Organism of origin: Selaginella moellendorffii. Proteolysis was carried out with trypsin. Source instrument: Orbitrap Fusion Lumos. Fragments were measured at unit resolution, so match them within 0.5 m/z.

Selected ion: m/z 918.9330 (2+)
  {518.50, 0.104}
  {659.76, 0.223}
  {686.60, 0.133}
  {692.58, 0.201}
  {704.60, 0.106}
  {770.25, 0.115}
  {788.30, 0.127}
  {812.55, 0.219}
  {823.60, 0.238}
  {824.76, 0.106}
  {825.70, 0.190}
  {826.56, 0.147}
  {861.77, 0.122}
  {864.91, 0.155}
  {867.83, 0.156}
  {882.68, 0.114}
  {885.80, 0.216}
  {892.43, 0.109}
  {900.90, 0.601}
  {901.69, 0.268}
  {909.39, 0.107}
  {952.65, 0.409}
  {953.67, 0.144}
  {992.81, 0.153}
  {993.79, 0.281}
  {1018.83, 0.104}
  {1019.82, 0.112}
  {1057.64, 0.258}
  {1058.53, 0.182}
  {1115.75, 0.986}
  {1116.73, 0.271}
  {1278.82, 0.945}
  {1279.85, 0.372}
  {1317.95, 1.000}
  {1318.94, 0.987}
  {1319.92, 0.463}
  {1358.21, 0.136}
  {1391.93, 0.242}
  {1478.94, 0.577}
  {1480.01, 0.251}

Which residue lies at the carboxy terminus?
Lysine, symbol K.

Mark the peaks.
y6 (692.58) | y7 +M (823.60) | y8 +E (952.65) | y9 +Y (1115.75) | y10 +Y (1278.82) | y11 +L (1391.93) | y12 +S (1478.94) | b8 (885.80) | b7-18 (704.60) | y7 isotope (824.76) | y8 isotope (953.67) | y9 isotope (1116.73) | y10 isotope (1279.85) | y12 isotope (1480.01)

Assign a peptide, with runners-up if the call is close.
- STGISLYYEMSEESLK (0.99)

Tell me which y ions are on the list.
y6, y7, y8, y9, y10, y11 and y12.

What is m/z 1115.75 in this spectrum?
That's y9 at m/z 1115.75, in other words the last 9 residues (YEMSEESLK), charge 1+.